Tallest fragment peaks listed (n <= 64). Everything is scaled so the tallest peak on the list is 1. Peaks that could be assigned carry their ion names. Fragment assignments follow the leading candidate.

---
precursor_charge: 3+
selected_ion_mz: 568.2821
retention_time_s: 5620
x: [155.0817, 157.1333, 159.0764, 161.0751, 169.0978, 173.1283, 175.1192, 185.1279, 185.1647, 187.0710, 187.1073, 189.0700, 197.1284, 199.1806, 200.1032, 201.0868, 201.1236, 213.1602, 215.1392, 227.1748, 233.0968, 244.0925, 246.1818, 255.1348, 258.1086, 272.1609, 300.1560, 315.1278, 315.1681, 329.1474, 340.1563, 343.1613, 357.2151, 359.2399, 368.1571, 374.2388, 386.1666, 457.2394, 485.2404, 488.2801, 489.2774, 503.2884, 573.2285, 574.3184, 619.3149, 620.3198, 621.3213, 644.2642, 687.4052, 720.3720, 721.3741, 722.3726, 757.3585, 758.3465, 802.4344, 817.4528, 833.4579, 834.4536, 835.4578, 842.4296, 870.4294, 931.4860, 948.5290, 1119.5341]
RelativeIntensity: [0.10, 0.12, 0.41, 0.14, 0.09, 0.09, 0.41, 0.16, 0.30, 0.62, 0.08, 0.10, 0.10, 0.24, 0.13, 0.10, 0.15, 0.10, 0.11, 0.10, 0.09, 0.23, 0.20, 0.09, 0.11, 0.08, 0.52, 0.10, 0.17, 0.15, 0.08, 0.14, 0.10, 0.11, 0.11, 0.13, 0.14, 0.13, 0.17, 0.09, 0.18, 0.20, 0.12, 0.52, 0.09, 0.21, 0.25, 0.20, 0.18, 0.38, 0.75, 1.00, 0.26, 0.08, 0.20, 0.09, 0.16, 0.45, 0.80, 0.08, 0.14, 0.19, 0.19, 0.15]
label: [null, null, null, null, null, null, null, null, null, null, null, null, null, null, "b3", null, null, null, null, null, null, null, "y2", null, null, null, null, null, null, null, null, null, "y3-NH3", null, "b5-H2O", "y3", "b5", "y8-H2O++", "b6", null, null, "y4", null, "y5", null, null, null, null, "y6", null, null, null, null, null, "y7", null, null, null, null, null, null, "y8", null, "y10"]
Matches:
* AAGADVVGMEDLAEQVK, confident
Theoretical neutral mass: 1701.8244 Da; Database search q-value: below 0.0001; Residues whose order the peaks leave open: A1-G3, A4-D5, G8-M9, V16-K17
Likely co-fragmented peptide: DALLTMELAR (2+), giving y1 = 175.1192, b2 = 187.0710, b3 = 300.1560, y3 = 359.2399, y4 = 488.2801, y6 = 720.3720, y7 = 833.4579

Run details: The material is from Cupriavidus metallidurans CH34. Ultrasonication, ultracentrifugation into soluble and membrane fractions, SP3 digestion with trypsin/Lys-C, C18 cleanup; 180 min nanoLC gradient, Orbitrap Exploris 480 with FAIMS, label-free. Sample details: medium: Tris-buffered mineral salt medium with sodium gluconate. Proteins were subjected to digestion with trypsin. Instrument used: Orbitrap Exploris 480. Fragmentation used: HCD.